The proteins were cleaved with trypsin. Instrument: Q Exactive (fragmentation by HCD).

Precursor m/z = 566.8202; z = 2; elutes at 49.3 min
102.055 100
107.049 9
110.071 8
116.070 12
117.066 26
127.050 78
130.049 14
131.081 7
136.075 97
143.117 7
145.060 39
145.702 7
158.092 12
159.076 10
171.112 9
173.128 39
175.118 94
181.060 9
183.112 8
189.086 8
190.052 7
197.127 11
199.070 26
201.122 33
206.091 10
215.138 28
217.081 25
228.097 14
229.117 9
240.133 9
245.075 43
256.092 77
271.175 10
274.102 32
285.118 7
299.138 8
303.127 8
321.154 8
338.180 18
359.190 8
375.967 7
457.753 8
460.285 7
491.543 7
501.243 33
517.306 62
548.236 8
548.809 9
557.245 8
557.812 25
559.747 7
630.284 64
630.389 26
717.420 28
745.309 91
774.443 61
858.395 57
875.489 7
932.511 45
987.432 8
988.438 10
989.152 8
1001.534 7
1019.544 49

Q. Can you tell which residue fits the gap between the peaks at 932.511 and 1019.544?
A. Observed difference: 87.033. Matching residue: serine (S). Residue mass: 87.032.

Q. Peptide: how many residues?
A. 12 residues long.

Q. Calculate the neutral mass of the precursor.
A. It comes to 1131.626 Da, via (m/z − 1.00728) × 2.

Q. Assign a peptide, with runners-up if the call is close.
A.
  LSGTGSLGATIR	0.99

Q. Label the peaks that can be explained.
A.
158.092 y1-17
173.128 a2
175.118 y1
183.112 b2-18
201.122 b2
240.133 b3-18
271.175 y2-17
303.127 int(SGTG)
359.190 b4
457.753 y10-18^2
460.285 y4
517.306 y5
557.812 precursor-18^2
630.389 y6
717.420 y7
774.443 y8
875.489 y9
932.511 y10
1001.534 y11-18
1019.544 y11

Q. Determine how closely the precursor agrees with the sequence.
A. Calculation gives m/z 566.8197, hence an error of +0.9 ppm.

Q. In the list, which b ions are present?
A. b2 and b4.